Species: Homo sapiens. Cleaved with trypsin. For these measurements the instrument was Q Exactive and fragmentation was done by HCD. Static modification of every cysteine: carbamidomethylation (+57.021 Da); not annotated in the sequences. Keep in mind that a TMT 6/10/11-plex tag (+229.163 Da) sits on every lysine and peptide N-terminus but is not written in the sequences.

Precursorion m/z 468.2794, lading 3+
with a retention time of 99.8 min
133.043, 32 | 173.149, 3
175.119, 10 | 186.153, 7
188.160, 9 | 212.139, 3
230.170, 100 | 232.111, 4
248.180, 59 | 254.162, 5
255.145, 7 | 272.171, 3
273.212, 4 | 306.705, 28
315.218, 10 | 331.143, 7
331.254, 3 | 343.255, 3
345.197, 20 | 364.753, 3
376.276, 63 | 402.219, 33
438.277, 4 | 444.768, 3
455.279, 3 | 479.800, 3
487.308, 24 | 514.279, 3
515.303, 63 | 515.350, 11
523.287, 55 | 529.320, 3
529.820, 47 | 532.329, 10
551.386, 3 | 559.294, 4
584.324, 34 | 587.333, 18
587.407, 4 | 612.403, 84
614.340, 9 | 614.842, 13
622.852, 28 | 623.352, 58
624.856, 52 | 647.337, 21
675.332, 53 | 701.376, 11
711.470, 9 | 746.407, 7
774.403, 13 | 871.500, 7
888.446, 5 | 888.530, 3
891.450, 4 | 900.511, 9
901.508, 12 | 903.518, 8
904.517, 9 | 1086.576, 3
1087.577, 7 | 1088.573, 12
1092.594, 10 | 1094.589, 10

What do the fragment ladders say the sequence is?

The precursor's neutral mass is 1401.816 Da, given m/z 468.2794 and charge 3+.

b ladder, read from the N-terminal end, beginning with a proton (1.007):
b1 345.197: +344.190 = D with the terminal +229.16
b2 402.219: +57.022 = G
b3 515.303: +113.084 = L/I
b4 675.332: +160.029 = C(+57.02)
b5 774.403: +99.071 = V
What remains between the final b ion and the whole peptide (MH+, less water)? 610.41 = an open gap

Result: DGLCV(610.41 Da), incomplete where a mass is shown. Mass does not tell L from I, so L stands for either.

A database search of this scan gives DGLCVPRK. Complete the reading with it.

Gap 610.41 -> PRK[+229.1629] (610.412)
Calculated mass 1401.817 Da; observed 1401.816 Da.

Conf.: very high, 99%
Annotated peaks:
m/z 376.276: y1 +K
m/z 315.218: y3++ +PR
m/z 364.753: y4++ +V
m/z 888.530: y5 +C
m/z 444.768: y5++
m/z 529.820: y7++ +GL
m/z 345.197: b1 +D
m/z 402.219: b2 +G
m/z 515.303: b3 +L
m/z 675.332: b4 +C
m/z 774.403: b5 +V
m/z 514.279: b7++ +PR
m/z 515.350: y2-NH3
m/z 612.403: y3-NH3
m/z 306.705: y3-NH3++
m/z 711.470: y4-NH3
m/z 871.500: y5-NH3
m/z 487.308: a3
m/z 647.337: a4
m/z 746.407: a5
m/z 254.162: internal PR
m/z 331.143: internal GLC
m/z 133.043: immonium C(cam)
m/z 230.170: cleaved tag